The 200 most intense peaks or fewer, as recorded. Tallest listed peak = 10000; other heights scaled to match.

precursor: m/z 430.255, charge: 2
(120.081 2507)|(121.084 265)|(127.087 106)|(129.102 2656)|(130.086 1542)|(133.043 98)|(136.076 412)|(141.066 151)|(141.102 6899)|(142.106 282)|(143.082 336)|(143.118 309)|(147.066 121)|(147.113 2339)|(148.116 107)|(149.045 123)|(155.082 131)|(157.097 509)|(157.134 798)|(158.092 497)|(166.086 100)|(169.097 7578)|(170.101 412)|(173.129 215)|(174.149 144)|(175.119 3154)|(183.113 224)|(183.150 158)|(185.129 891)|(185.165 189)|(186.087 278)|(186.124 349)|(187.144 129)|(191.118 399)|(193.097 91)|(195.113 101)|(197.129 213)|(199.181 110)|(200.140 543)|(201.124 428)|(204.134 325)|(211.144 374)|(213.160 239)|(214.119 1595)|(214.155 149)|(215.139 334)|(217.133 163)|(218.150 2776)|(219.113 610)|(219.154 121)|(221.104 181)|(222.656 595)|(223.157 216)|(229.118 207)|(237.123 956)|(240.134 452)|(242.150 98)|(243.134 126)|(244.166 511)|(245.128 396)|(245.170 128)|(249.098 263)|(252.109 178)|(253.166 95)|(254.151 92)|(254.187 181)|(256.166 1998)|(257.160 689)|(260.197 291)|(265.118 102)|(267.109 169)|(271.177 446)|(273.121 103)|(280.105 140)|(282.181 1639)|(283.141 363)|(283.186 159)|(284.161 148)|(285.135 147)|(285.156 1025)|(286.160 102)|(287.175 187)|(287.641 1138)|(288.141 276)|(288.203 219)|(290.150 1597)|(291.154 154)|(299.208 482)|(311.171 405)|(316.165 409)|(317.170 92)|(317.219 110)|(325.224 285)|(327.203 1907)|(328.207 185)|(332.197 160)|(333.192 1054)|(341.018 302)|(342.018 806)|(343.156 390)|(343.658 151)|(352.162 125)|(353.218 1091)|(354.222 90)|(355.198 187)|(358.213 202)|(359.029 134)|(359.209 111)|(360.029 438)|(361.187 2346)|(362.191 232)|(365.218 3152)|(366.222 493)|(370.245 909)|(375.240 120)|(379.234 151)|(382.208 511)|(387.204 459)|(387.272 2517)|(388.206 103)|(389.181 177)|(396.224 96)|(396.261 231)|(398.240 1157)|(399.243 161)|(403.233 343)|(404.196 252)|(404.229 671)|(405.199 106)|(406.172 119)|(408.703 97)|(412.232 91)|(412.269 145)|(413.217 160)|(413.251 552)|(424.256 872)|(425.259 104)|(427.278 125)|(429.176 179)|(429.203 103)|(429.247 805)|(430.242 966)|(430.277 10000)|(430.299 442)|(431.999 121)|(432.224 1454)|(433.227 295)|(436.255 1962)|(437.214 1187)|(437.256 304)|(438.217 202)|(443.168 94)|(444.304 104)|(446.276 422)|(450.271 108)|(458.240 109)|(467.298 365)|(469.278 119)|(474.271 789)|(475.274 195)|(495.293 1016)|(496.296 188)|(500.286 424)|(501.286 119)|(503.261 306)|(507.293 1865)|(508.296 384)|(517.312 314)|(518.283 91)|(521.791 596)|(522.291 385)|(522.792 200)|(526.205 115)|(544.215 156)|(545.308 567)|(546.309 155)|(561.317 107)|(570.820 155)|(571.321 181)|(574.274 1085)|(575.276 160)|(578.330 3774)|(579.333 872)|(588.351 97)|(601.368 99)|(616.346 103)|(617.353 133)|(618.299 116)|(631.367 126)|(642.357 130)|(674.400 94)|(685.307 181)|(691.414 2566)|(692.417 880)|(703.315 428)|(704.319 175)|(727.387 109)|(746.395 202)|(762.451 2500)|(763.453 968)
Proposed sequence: PAIAAAFAK
Assignment confidence: almost certain
Modifications: none
Chemical formula: C41H66N10O10
Monoisotopic mass: 858.4963 Da
Matched intensity: 54%
Order taken from the database: none
Interpreted peaks:
120.081: immonium F
121.084: immonium F 13C
129.102: y1-H2O
130.086: y1-NH3
141.102: a2
142.106: a2 13C
143.082: AA internal
147.113: y1
148.116: y1 13C
157.134: AI-CO internal
169.097: b2
170.101: b2 13C
185.129: AI internal
191.118: AF-CO internal
200.140: y2-H2O
201.124: y2-NH3
214.119: AAA internal
218.150: y2
219.113: AF internal
219.154: y2 13C
254.151: y5^2
254.187: a3
256.166: AIA internal
282.181: b3
283.186: b3 13C
290.150: AAF internal
291.154: AAF internal 13C
325.224: a4
327.203: AIAA internal
328.207: AIAA internal 13C
353.218: b4
354.222: b4 13C
361.187: AAAF internal
362.191: AAAF internal 13C
365.218: y3
366.222: y3 13C
396.261: a5
424.256: b5
425.259: b5 13C
436.255: y4
437.256: y4 13C
467.298: a6
495.293: b6
496.296: b6 13C
507.293: y5
508.296: y5 13C
578.330: y6
579.333: y6 13C
642.357: b7
691.414: y7
692.417: y7 13C
762.451: y8
763.453: y8 13C

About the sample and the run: Source species: Homo sapiens. Sample details: clinical group: histologically normal; time: fetal; material: brain; extract: basic reversed-phase peptide fractionation; method: basic reversed-phase fractionation, LTQ Orbitrap Elite; fraction: 12. Precursors were fragmented using HCD.